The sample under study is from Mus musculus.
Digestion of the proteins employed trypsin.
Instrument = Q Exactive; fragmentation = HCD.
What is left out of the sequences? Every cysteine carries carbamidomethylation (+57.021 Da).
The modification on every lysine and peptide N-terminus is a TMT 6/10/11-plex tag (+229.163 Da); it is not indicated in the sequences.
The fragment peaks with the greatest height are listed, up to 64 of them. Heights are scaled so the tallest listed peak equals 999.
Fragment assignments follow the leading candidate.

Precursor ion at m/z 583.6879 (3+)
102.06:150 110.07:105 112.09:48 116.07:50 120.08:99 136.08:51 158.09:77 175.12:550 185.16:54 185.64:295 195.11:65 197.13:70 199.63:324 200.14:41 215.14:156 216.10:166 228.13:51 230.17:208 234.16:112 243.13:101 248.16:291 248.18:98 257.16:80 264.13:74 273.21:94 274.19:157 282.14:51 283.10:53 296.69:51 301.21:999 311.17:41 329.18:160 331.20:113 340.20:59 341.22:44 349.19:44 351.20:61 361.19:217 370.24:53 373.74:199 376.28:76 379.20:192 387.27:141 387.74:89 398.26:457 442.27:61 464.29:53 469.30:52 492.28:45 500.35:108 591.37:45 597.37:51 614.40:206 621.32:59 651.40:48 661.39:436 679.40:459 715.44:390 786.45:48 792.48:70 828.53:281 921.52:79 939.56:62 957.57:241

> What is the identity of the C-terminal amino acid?
Arginine [R].

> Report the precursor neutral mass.
1748.042 Da [(m/z − 1.00728) × 3].

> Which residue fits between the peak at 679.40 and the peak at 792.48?
Delta = 113.08; match: leucine or isoleucine (L/I) (residue mass 113.08).

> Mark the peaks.
175.12 is y1 +R, 274.19 is y2 +V, 387.27 is y3 +L, 500.35 is y4 +L, 614.40 is y5 +N, 715.44 is y6 +T, 828.53 is y7 +L, 957.57 is y8 +E, 301.21 is b1 +A, 398.26 is b2 +P, 679.40 is b5 +PPS, 792.48 is b6 +I, 921.52 is b7 +E, 158.09 is y1-NH3, 257.16 is y2-NH3, 370.24 is y3-NH3, 597.37 is y5-NH3, 939.56 is y8-H2O, 661.39 is b5-H2O, 273.21 is a1, 651.40 is a5, 195.11 is internal PP, 197.13 is internal LT-H2O, 200.14 is internal NL-CO, 215.14 is internal LT, 216.10 is internal TN, 228.13 is internal NL, 243.13 is internal IE, 264.13 is internal PPS-H2O, 282.14 is internal PPS, 311.17 is internal LTN-H2O, 329.18 is internal LTN, 341.22 is internal NLL, 379.20 is internal PPPS, 442.27 is internal LTNL, 492.28 is internal PPPSI, 621.32 is internal PPPSIE, 102.06 is imm(E), 112.09 is imm(R-NH3), 230.17 is whole tag

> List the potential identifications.
APPPSIELTNLLVR
Match confidence: 0.99